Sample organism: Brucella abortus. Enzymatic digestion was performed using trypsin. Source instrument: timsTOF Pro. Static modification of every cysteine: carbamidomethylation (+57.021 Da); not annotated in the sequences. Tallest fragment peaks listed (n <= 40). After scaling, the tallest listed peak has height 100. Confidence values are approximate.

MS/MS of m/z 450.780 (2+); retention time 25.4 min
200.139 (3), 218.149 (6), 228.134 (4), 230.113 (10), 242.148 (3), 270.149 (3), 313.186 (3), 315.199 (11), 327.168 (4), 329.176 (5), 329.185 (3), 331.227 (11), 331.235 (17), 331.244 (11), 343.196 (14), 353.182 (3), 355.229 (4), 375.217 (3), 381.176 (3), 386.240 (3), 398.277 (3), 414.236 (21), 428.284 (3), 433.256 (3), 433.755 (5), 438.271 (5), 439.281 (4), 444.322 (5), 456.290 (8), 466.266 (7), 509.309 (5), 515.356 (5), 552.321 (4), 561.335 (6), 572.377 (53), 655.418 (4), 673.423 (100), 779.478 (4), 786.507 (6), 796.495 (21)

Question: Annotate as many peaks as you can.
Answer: a2 = 200.139, y2 = 218.149, b2 = 228.134, internal TGA = 230.113, internal GAI = 242.148, b3 = 329.185, y3 = 331.235, internal LTGA = 343.196, y4 = 444.322, y5 = 515.356, b6-18 = 552.321, y6 = 572.377, y7-18 = 655.418, y7 = 673.423, y8 = 786.507

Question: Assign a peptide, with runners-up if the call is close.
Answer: NLTGAIIAK - high